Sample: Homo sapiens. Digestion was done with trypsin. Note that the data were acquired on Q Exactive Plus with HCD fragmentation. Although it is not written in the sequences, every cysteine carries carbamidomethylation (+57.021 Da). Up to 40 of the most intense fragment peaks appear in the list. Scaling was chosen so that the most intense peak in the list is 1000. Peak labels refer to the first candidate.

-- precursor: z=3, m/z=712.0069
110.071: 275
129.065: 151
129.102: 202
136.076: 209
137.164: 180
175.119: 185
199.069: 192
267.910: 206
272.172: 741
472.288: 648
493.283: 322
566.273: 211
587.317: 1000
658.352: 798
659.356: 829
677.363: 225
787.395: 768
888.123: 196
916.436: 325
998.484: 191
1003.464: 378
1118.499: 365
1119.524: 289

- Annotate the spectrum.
  175.119 y1 | 272.172 y2 | 472.288 y4 | 587.317 y5 | 658.352 y6 | 787.395 y7 | 916.436 y8 | 1003.464 y9 | 1118.499 y10 | 493.283 b4 | 677.363 b6 | 566.273 b10++ | 659.356 b6-H2O | 110.071 imm(H)

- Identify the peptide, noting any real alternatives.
  ELLHPSPNQDSEEADSIPR
Conf.: 99%